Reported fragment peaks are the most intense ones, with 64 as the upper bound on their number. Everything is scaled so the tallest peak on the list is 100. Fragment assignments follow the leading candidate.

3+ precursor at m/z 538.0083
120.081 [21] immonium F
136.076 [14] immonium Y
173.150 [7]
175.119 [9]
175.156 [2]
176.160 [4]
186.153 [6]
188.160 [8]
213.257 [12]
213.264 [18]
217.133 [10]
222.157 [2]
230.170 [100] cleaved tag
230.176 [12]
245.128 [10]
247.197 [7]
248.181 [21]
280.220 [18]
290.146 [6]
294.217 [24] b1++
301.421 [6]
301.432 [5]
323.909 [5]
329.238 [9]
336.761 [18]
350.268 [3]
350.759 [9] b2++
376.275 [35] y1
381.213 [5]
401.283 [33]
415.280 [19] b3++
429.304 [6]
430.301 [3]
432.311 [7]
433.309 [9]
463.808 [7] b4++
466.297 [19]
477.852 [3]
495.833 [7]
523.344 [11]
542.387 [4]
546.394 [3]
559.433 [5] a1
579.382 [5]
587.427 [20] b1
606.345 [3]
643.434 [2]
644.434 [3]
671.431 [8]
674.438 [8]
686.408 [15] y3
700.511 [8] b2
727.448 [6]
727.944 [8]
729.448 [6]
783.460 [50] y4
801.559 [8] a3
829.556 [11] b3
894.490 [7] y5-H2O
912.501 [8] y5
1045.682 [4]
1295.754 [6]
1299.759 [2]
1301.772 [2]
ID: [+229.1629]-K[+229.1629]IEPFYK[+229.1629] - 95%
Mods: a TMT 6/10/11-plex tag on the N-terminus, a TMT 6/10/11-plex tag on K1 and a TMT 6/10/11-plex tag on K7; Theoretical neutral mass: 1611.0005 Da; Bond coverage: 5 of 6; Taxon: Mus musculus; Precursor neutral mass: 1611.003 Da

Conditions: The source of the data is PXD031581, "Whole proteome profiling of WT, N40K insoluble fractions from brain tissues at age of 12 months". Organism: Mus musculus. The protease here was trypsin. Fragmentation was carried out by HCD, with Q Exactive HF as the instrument.